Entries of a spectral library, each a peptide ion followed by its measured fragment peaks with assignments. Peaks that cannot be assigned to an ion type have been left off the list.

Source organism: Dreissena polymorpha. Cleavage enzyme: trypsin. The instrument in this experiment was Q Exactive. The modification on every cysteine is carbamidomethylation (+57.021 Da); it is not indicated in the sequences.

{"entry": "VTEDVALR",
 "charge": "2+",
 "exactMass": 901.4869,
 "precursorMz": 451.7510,
 "mz_values": [72.0814,702.3786,173.1284,458.3079,573.3361,86.0969,175.1189,143.1178,803.4257,201.1229,359.2396,183.1129,74.0607,203.1021,171.1130,286.1407,84.0448,231.0970,102.0553,158.0925,346.1238,288.2028,271.1756,342.2137,684.3668,213.0872,88.0396,187.1077,393.2130,785.4216,215.1018,157.1335,185.1285],
 "intensity_values": [100,45,41,33,31,27,21,20,19,18,16,10,10,9,8,8,7,7,6,6,5,5,5,5,4,2,2,2,2,1,1,1,1],
 "ann": ["immonium V","y6","a2","y4","y5","immonium L/I","y1","int VA-CO","y7","b2","y3","b2-H2O","immonium T","int TE-CO","int VA","int DVA","immonium E-H2O","int TE","immonium E","y1-NH3","int TED","y2","y2-NH3","y3-NH3","y6-H2O","int TE-H2O","immonium D","int DV-CO","y7-H2O^2","y7-H2O","int DV","int AL-CO","int AL"]}
How sure: 99%

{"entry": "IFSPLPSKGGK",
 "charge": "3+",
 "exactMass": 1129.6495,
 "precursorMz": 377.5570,
 "mz_values": [86.0969,120.0809,573.3348,129.1024,183.1492,233.1647,84.0813,185.0917,147.1129,261.1574,157.0969,130.0864,211.1445,476.2775,287.1723,555.3223,686.4158,298.1763,783.4734,216.1337,458.2667,392.2375,389.2495,313.1859,445.2395,435.7565],
 "intensity_values": [100,66,47,21,17,15,14,12,11,10,9,8,8,7,6,6,6,5,5,5,4,4,4,4,3,3],
 "ann": ["immonium L/I","immonium F","y6","y1-H2O","int PL-CO","a2","immonium K-NH3","int SP","y1","b2","int SP-CO","y1-NH3","int PL","y5","y6^2","y6-H2O","y7","int SPL","y8","int SK","y5-H2O","y8^2","y4","int PSK","b4","b8^2"]}
How sure: 99%

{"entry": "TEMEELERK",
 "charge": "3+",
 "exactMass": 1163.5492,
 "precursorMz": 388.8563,
 "mz_values": [86.0969,104.0531,203.1023,102.0553,84.0449,129.1021,84.0813,803.4268,674.3828,545.3414,147.1127,231.0972,130.0864,432.2558,393.2100,303.2138,656.3770,112.0874,213.0866,467.7356,785.4121],
 "intensity_values": [100,88,76,69,67,58,57,54,47,45,43,31,29,27,25,23,15,14,13,13,12],
 "ann": ["immonium L/I","immonium M","a2","immonium E","immonium E-H2O","y1-H2O","immonium K-NH3","y6","y5","y4","y1","b2","y1-NH3","y3","y6-H2O^2","y2","y5-H2O","immonium R-NH3","b2-H2O","y7^2","y6-H2O"]}
How sure: 99%

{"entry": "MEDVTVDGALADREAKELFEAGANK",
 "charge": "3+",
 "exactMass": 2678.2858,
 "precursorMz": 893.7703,
 "mz_values": [376.1161,1103.0625,945.4929,261.0906,233.0955,1003.0062,447.1906,460.2504,1210.1212,1052.5424,389.2151,261.1552,589.2920,978.4890,736.3644,1094.5557,1274.6237,1152.5914,994.4866,316.1504,1106.5891,298.1398,201.1233,1201.5928,731.8806,245.0761,475.1869],
 "intensity_values": [100,48,46,44,42,33,25,25,25,23,21,20,16,14,14,13,13,13,13,12,11,10,10,6,6,6,6],
 "ann": ["b3","y21^2","y18^2","b2","a2","y19^2","a4","y5","y23^2","y20^2","y4","y2","y6","y9","y7","y21-NH3^2","y24^2","y22^2","y19-NH3^2","int DVT","y10","int DVT-H2O","int VT","y23-NH3^2","y13^2","int ED","b4"]}
How sure: 99%

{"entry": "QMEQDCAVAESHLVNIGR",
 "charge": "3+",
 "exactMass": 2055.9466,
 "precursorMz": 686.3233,
 "mz_values": [1095.5939,671.4214,558.3403,895.5131,240.0978,459.2673,1024.5553,808.4785,548.2994,404.7433,1194.6652,243.0804,448.2597,232.1408,347.1018,232.1118,845.2973,175.1189,597.8357,633.3590,242.0947,713.3660,372.1242,345.2247,232.0755,680.3198,944.3594,331.1432,225.0987,389.1492,1265.6993,260.1061,614.2237,244.0912,276.0648,258.1089,371.1385],
 "intensity_values": [100,81,74,67,45,44,43,40,33,29,27,22,22,21,20,20,20,20,19,19,15,15,14,14,13,13,13,12,12,12,11,10,9,9,9,9,9],
 "ann": ["y10","y6","y5","y8","int EQ-H2O","y4","y9","y7","y10^2","y7^2","y11","b2-NH3","y8^2","y2","int DCA","a2","b7-H2O","y1","y11^2","y12^2","b2-H2O","y13^2","b3-NH3","y3","int CA","precursor-H2O^3","b8-H2O","int CAV","int SH","b3","y12","b2","b5-H2O","int QD","int DC","int EQ","b3-H2O"]}
How sure: 99%